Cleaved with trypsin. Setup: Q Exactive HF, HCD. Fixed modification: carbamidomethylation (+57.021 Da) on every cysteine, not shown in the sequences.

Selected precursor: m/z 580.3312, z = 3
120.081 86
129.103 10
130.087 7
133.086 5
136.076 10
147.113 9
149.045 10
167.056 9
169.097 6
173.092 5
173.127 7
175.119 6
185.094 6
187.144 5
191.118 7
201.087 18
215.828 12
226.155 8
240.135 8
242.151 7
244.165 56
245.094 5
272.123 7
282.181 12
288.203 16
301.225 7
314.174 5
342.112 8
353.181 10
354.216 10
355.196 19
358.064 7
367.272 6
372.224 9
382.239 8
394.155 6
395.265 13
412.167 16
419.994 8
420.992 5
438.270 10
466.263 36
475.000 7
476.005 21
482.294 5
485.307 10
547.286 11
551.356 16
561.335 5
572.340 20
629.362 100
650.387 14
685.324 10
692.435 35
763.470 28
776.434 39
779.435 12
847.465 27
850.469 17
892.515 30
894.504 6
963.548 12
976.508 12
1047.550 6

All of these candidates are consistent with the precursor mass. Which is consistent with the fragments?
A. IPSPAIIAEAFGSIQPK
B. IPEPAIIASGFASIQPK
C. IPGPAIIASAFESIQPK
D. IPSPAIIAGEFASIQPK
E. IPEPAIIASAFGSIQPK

The peptide is IPSPAIIAEAFGSIQPK (A).

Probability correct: 99%
Peak labels: 120.08 -> imm(F), 129.10 -> y1-H2O+, 130.09 -> y1-NH3+, 147.11 -> y1+, 169.10 -> internal PA, 173.09 -> internal AE-CO, 185.09 -> internal PS, 201.09 -> internal AE, 226.16 -> y2-H2O+, 242.15 -> internal IQ, 244.17 -> y2+, 272.12 -> internal AEA, 282.18 -> internal PAI, 314.17 -> internal IAE, 353.18 -> internal PSPA, 354.22 -> y3-H2O+, 355.20 -> y3-NH3+, 372.22 -> y3+, 395.27 -> internal PAII, 438.27 -> a5+, 466.26 -> b5+, 485.31 -> y4+, 561.34 -> b6-H2O+, 572.34 -> y5+, 629.36 -> y6+, 692.44 -> b7+, 763.47 -> b8+, 776.43 -> y7+, 847.47 -> y8+, 892.52 -> b9+, 963.55 -> b10+, 976.51 -> y9+, 1047.55 -> y10+